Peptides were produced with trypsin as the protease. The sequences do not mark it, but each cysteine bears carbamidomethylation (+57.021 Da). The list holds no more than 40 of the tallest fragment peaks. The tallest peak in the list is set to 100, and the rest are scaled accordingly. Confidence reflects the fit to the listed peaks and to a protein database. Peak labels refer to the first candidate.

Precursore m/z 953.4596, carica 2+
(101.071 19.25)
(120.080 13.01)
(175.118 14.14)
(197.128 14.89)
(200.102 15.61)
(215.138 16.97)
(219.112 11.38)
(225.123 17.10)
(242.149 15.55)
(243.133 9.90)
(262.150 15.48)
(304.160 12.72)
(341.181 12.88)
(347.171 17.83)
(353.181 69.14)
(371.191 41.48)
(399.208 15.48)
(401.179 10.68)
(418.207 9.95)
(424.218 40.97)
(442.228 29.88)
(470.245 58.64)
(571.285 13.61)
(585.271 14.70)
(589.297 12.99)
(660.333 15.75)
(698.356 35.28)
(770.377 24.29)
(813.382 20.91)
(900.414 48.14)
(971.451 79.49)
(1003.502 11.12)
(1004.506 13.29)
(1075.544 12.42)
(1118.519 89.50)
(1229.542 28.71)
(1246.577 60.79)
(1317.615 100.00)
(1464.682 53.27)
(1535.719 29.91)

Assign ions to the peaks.
175.118 → y(1) +R
262.150 → y(2) +S
399.208 → y(3) +H
470.245 → y(4) +A
585.271 → y(5) +D
698.356 → y(6) +L
813.382 → y(7) +D
900.414 → y(8) +S
971.451 → y(9) +A
1118.519 → y(10) +F
1246.577 → y(11) +Q
1317.615 → y(12) +A
1464.682 → y(13) +F
1535.719 → y(14) +A
243.133 → b(2) +EL
371.191 → b(3) +Q
442.228 → b(4) +A
589.297 → b(5) +F
660.333 → b(6) +A
1229.542 → y(11)-NH3
225.123 → b(2)-H2O
353.181 → b(3)-H2O
424.218 → b(4)-H2O
571.285 → b(5)-H2O
770.377 → b(7)-H2O
215.138 → a(2)
200.102 → internal QA
219.112 → internal AF
242.149 → internal LQ
347.171 → internal QAF
418.207 → internal QAFA
101.071 → imm Q
120.080 → imm F

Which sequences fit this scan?
ELQAFAQFASDLDAHSR, probability 99%

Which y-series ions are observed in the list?
y1, y2, y3, y4, y5, y6, y7, y8, y9, y10, y11, y12, y13 and y14.